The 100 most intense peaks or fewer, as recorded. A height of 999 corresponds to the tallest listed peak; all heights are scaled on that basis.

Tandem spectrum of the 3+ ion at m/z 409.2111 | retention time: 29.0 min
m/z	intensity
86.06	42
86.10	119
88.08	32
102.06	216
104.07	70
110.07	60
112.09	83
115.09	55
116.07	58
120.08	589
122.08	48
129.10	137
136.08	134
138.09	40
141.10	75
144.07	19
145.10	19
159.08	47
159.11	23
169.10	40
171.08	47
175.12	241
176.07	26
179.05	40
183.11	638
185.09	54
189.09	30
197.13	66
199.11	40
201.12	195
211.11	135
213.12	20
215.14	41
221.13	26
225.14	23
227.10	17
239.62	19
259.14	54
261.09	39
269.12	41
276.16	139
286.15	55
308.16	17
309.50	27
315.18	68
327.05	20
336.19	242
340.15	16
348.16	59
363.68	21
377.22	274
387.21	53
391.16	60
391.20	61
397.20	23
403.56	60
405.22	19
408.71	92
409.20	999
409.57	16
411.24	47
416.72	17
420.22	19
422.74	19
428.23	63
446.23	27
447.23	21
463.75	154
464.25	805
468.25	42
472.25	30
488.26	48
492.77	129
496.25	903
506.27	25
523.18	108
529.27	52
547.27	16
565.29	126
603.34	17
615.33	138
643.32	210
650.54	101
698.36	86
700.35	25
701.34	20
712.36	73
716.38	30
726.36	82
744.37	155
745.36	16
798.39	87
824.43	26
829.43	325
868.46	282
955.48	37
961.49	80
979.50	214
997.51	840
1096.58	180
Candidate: EVERFTSTTR
ID confidence: very strong, 99%
Modified residues: none
Formula: C51H84N16O19
Monoisotopic mass: 1224.6099 Da
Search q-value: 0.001
Protein match: Phospholipase D1 (PLD1, Q13393)
Location: 87-96
Observed mass: 1224.611 Da
Annotation: a1 (102.06) | imm. R-NH3 (112.09) | imm. F (120.08) | TS-H2O internal (171.08) | y1 (175.12) | TS internal (189.09) | a2 (201.12) | b2-H2O (211.11) | y2-NH3 (259.14) | y2 (276.16) | ER internal (286.15) | b3-H2O (340.15) | y3 (377.22) | RFT internal (405.22) | y4-H2O (446.23) | y4 (464.25) | b4-H2O (496.25) | y5 (565.29) | b5-H2O (643.32) | y6 (712.36) | b6-H2O (744.37) | b6-NH3 (745.36) | y7 (868.46) | y8-H2O (979.50) | y8 (997.51) | y9 (1096.58)

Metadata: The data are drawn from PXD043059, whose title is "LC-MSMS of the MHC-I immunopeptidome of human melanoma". Sampled organism(s): Homo sapiens. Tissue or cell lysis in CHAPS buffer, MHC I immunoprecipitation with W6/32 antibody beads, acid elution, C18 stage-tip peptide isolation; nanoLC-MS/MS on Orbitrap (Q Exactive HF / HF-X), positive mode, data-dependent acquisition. Conditions of this sample: extract: MHC class I immunoprecipitated peptides. The spectra come from peptides that were not subjected to protease digestion.